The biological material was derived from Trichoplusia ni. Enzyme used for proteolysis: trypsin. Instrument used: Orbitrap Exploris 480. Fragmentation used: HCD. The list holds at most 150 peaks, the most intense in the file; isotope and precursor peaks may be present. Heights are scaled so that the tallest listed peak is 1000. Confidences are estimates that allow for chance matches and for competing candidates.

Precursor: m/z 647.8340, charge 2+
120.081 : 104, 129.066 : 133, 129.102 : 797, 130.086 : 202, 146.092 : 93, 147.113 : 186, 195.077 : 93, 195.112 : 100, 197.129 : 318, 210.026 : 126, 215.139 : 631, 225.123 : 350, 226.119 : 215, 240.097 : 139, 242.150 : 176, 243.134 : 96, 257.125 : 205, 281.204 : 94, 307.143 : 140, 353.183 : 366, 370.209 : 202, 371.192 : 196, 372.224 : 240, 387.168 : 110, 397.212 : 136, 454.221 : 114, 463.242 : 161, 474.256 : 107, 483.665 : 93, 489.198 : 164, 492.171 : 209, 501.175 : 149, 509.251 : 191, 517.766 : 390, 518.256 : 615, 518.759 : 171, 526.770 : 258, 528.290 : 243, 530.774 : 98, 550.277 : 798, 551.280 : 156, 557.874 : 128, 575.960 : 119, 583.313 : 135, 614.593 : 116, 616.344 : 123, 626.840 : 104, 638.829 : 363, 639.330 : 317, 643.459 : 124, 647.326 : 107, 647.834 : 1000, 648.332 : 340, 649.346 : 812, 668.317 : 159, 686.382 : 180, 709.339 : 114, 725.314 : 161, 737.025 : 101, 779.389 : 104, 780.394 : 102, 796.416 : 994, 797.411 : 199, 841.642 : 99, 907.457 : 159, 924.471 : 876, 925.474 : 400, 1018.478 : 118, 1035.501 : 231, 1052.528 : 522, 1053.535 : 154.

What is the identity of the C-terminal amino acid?
K (lysine).

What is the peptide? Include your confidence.
ELQQFVSRC[Carbamidomethyl]K (99%)

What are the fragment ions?
120.081,imm. F
129.102,y1-H2O
130.086,y1-NH3
147.113,y1
215.139,a2
225.123,b2-H2O
242.150,internal LQ
243.134,b2
257.125,internal QQ
307.143,y2
353.183,b3-H2O
370.209,internal LQQ
371.192,b3
454.221,y7-NH3^2
463.242,y3
517.766,y8-H2O^2
518.256,y8-NH3^2
518.759,y8-NH3^2+i
526.770,y8^2
550.277,y4
551.280,y4+i
583.313,y9^2
638.829,precursor-H2O^2
639.330,precursor-H2O^2+i
647.834,precursor^2
648.332,precursor^2+i
779.389,y6-NH3
780.394,y6-NH3+i
796.416,y6
924.471,y7
925.474,y7+i
1035.501,y8-NH3
1052.528,y8
1053.535,y8+i

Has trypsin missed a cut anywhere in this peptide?
1 left uncut: after R8.